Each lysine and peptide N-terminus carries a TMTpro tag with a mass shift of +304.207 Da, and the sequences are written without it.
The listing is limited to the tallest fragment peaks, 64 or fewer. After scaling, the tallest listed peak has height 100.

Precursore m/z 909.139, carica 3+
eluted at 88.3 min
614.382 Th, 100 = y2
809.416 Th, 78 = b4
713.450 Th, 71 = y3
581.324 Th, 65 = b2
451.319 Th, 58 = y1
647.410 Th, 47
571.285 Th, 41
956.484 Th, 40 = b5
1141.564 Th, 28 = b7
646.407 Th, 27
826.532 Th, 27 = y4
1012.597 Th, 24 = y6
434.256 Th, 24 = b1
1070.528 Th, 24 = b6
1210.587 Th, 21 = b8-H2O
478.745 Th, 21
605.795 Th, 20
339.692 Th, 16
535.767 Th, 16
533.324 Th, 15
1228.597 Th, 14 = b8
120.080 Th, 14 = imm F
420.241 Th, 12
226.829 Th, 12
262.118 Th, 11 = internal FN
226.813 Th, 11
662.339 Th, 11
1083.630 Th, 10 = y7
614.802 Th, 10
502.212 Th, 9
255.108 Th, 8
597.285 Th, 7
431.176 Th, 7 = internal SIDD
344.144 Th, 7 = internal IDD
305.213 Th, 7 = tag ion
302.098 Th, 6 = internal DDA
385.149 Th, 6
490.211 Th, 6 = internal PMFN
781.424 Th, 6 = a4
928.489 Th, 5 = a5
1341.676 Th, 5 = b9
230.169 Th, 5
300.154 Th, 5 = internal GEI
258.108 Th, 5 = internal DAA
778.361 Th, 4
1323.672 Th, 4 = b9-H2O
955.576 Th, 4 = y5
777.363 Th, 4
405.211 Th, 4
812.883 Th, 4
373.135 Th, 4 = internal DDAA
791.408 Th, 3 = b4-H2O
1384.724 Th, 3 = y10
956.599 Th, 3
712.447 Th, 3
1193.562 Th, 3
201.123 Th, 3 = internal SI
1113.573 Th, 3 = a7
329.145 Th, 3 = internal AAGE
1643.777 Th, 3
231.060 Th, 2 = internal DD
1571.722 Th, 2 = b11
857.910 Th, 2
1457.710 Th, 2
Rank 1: EFPMFNASIDDAAGEIVYK, 0.65; else EFPMFNASIDDAAGELVYK, 0.35
Observed mass: 2724.395 Da

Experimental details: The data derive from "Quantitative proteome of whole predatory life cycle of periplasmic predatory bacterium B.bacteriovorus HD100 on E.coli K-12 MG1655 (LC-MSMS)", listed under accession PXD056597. The sample derives from Bdellovibrio bacteriovorus HD100. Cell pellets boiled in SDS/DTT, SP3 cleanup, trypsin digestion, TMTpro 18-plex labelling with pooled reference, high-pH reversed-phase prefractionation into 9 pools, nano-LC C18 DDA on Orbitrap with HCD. Sample conditions: strain: HD100 and K-12 MG1655; material: cell pellet; genotype: wild type; medium: Ca/HEPES buffer. The sample was digested using trypsin. The experiment used Orbitrap Fusion Lumos as its mass spectrometer.